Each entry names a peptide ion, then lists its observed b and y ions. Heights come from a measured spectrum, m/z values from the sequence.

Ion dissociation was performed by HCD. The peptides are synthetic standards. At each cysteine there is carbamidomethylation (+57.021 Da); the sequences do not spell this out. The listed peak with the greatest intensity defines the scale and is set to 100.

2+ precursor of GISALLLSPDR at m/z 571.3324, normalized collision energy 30
171.113 , 20 = b2
175.119 , 19 = y1
258.145 , 12 = b3
290.146 , 1 = y2
329.182 , 27 = b4
387.199 , 27 = y3
442.266 , 29 = b5
474.231 , 89 = y4
555.350 , 16 = b6
587.315 , 99 = y5
700.399 , 100 = y6
813.483 , 44 = y7
884.520 , 18 = y8
971.552 , 49 = y9

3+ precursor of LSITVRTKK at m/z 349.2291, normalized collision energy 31
147.113 , 62 = y1
201.123 , 29 = b2
275.208 , 11 = y2
366.740 , 23 = y6++
415.255 , 34 = b4
423.282 , 26 = y7++
466.798 , 47 = y8++
532.357 , 4 = y4
631.425 , 19 = y5
732.473 , 100 = y6

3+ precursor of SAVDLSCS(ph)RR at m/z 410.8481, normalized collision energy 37
159.076 , 47 = b2
175.119 , 100 = y1
258.145 , 4 = b3
331.220 , 5 = y2

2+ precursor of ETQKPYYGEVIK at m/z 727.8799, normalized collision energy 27
147.113 , 12 = y1
231.098 , 2 = b2
260.197 , 11 = y2
359.156 , 6 = b3
359.265 , 5 = y3
484.758 , 1 = y8++
487.251 , 3 = b4
545.329 , 5 = y5
548.751 , 4 = b9++
548.805 , 7 = y9++
598.285 , 2 = b10++
612.835 , 4 = y10++
663.359 , 8 = y11++
708.393 , 5 = y6
871.456 , 4 = y7
910.430 , 1 = b7
968.509 , 100 = y8
1096.495 , 6 = b9
1096.604 , 11 = y9
1195.563 , 9 = b10
1224.662 , 2 = y10
1308.647 , 5 = b11

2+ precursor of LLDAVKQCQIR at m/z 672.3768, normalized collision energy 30
175.119 , 12 = y1
227.175 , 18 = b2
288.203 , 5 = y2
342.202 , 35 = b3
413.239 , 30 = b4
416.262 , 6 = y3
416.727 , 18 = y6++
466.261 , 9 = y7++
501.779 , 31 = y8++
512.308 , 8 = b5
559.293 , 62 = y9++
576.292 , 25 = y4
615.835 , 38 = y10++
704.351 , 68 = y5
768.461 , 4 = b7
832.446 , 100 = y6
931.514 , 32 = y7
1002.551 , 21 = y8
1056.551 , 2 = b9
1117.578 , 56 = y9
1169.635 , 2 = b10
1230.662 , 3 = y10

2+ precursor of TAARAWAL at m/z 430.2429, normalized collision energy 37
132.102 , 100 = y1
173.092 , 40 = b2
203.139 , 21 = y2
244.129 , 6 = b3
364.696 , 4 = b7++
389.218 , 2 = y3
400.230 , 55 = b4
471.267 , 46 = b5
616.357 , 9 = y5
657.347 , 57 = b6
687.394 , 96 = y6
728.384 , 24 = b7
758.431 , 49 = y7

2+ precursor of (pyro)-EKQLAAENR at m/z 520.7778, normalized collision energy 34
175.119 , 6 = y1
240.134 , 32 = b2
289.162 , 23 = y2
368.193 , 25 = b3
418.204 , 17 = y3
465.262 , 2 = y8++
481.277 , 14 = b4
489.242 , 58 = y4
552.314 , 5 = b5
560.279 , 100 = y5
623.351 , 2 = b6
673.363 , 57 = y6
801.421 , 24 = y7

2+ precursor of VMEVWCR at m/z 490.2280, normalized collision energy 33
175.119 , 8 = y1
231.116 , 19 = b2
335.150 , 7 = y2
360.159 , 10 = b3
521.229 , 31 = y3
620.297 , 39 = y4
749.340 , 100 = y5
880.380 , 31 = y6